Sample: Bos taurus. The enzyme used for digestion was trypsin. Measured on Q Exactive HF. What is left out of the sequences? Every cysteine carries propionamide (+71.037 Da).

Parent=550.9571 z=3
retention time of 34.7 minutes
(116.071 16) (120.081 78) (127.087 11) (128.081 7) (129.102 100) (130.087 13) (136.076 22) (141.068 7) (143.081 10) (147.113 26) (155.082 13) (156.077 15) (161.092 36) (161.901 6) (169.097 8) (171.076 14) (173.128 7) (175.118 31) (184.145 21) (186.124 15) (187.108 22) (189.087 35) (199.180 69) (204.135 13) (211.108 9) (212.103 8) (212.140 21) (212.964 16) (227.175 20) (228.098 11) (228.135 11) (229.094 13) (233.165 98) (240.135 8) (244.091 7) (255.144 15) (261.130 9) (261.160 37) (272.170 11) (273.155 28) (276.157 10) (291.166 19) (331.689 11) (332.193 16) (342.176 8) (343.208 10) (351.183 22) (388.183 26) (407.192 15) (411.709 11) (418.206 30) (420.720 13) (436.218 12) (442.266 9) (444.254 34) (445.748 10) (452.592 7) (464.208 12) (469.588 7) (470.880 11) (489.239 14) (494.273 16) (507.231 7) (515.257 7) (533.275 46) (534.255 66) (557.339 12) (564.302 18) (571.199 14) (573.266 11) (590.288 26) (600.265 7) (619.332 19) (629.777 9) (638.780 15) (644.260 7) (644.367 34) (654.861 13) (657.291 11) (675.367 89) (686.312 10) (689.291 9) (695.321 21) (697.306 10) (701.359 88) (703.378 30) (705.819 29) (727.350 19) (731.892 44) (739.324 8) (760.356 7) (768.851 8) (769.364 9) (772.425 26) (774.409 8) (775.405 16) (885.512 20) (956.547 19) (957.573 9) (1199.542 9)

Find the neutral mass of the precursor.
It is 1649.849 Da, since (m/z − 1.00728) × 3 gives that value.

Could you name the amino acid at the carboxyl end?
Arginine (R)

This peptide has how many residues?
Number of residues: 17.

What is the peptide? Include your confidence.
TSGPASGHALQSLTAPR
How sure: 0.99

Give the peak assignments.
175.12: y1
272.17: y2
343.21: y3
444.25: y4
557.34: y5
644.37: y6
772.43: y7
885.51: y8
956.55: y9
619.33: y12^2
654.86: y13^2
703.38: y14^2
731.89: y15^2
775.41: y16^2
189.09: b2
255.14: y2-17
171.08: b2-18
228.10: b3-18
161.09: a2
442.27: LQSL internal

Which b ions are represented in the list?
b2.

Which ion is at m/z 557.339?
At m/z 557.339: y5, corresponding to the last 5 residues (LTAPR), charge 1+.